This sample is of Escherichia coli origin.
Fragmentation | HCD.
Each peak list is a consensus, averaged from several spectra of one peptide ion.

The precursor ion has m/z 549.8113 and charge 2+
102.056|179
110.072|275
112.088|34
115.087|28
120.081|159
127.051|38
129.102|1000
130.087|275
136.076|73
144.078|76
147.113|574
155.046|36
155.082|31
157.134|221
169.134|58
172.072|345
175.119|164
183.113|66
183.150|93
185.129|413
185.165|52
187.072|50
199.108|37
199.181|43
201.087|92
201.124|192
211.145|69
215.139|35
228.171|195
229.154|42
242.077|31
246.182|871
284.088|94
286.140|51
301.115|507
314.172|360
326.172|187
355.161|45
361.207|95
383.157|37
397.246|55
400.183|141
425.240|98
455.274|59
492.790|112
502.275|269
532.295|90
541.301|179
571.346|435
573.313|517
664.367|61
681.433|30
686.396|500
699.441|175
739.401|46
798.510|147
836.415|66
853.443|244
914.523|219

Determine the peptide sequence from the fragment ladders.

The precursor m/z of 549.8113 at charge 2+ translates to a neutral mass of 1097.608 Da.

Beginning at water plus a proton (19.018), read the y ions from the C-terminus:
y1 147.113: +128.095 = K
y2 246.182: +99.069 = V
y3 361.207: +115.025 = D
y5 571.346: +210.139 = a mass that would fit L/I + P
y6 699.441: +128.095 = K
y7 798.510: +99.069 = V
Beyond the last y ion, up to the whole peptide (MH+): 300.11 = a mass that would fit H + Y, or N + W

We read the b series from the N-terminus, starting from a proton (1.007):
b2 172.072: +171.065 = a mass that would fit G + N
b3 301.115: +129.043 = E
b4 400.183: +99.068 = V
b? 853.443: +453.260 = an unassigned stretch
Step from the last b ion to MH+ less water: 227.16 = a mass that would fit K + V

So far the sequence reads [171.065]EVK[210.139]DVK, with masses in place of the unread parts.

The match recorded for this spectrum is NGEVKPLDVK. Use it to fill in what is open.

- NG: calculated 171.064, observed 171.065
- PL: calculated 210.137, observed 210.139
Total: 1097.608 Da calculated, 1097.608 Da from the precursor.

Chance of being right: 99%
Assigned peaks:
102.06 → imm E
129.10 → y1-18
130.09 → y1-17
144.08 → a2
147.11 → y1
155.05 → b2-17
172.07 → b2
183.15 → PL-28 internal
187.07 → GE internal
211.15 → PL internal
228.17 → y2-18
229.15 → y2-17
246.18 → y2
284.09 → b3-17
286.14 → GEV internal
301.12 → b3
326.17 → PLD internal
361.21 → y3
383.16 → b4-17
400.18 → b4
425.24 → PLDV internal
455.27 → y8-18(2+)
492.79 → y9(2+)
541.30 → prec-17(2+)
571.35 → y5
681.43 → y6-18
699.44 → y6
798.51 → y7
836.42 → b8-17
853.44 → b8